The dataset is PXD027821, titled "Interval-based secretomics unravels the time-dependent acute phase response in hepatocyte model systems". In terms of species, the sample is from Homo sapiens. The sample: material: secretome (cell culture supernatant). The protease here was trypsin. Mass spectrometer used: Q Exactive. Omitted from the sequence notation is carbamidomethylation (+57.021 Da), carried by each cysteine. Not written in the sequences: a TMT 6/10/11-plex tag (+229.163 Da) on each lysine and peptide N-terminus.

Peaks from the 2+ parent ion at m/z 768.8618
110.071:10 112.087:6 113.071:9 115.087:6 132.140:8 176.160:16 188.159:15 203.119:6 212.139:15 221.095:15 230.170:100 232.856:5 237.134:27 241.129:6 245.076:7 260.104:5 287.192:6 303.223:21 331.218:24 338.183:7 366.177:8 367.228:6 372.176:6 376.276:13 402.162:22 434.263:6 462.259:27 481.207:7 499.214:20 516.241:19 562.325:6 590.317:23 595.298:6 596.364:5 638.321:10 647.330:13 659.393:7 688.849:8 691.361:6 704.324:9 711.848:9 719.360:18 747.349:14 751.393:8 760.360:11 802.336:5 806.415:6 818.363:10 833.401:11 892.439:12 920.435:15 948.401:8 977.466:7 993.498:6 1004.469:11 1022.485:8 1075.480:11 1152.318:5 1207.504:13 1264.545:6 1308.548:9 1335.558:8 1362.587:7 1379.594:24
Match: TMQENSTPRED, 99%
Mods: only the fixed ones | Mass error: +0.1 ppm | Bonds covered: 7 of 10 | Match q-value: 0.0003 | Protein match: Complement C1s subcomponent (C1S, P09871) | Location: 678-688 | Species: Homo sapiens | Residues whose order the peaks leave open: P8-D11
Peak annotations: 112.09 imm(R-NH3) | 230.17 intact tag | 245.08 y2-H2O | 303.22 a1 | 331.22 b1 | 402.16 y3-NH3 | 434.26 a2 | 462.26 b2 | 499.21 y4-NH3 | 516.24 y4 | 562.33 a3 | 590.32 b3 | 691.36 a4 | 704.32 y6 | 719.36 b4 | 818.36 y7 | 833.40 b5 | 892.44 a6 | 920.44 b6